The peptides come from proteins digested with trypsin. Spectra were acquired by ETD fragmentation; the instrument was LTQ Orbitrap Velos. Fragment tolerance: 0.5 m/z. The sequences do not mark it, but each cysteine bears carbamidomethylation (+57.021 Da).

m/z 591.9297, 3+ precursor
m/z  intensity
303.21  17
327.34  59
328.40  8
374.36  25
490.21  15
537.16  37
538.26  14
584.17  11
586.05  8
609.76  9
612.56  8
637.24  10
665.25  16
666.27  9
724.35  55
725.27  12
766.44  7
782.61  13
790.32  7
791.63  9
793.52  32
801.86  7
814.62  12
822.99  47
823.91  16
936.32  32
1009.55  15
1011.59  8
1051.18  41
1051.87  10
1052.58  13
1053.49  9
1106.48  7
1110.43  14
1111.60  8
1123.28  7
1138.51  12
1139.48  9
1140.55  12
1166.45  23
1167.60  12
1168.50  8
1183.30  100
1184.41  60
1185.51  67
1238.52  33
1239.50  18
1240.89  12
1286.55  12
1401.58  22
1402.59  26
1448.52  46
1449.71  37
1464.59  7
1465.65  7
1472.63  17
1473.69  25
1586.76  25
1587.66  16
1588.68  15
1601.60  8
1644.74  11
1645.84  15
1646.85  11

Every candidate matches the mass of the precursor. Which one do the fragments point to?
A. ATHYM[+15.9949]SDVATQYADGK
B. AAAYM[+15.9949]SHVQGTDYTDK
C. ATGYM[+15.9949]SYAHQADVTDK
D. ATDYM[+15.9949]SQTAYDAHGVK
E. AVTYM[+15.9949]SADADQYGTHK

Which one? A, ATHYM[+15.9949]SDVATQYADGK. How many c and z ions match? 22 for A, 2 for B, 5 for C, 4 for D and 3 for E.

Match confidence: confident
Ion assignments: 303.21 = z3; 374.36 = z4; 537.16 = z5; 665.25 = z6; 766.44 = z7; 936.32 = z9; 1051.18 = z10; 1138.51 = z11; 1448.52 = z13; 793.52 = z14++; 327.34 = c3; 490.21 = c4; 637.24 = c5; 724.35 = c6; 1009.55 = c9; 1110.43 = c10; 1238.52 = c11; 1401.58 = c12; 1472.63 = c13; 1644.74 = c15; 822.99 = c15++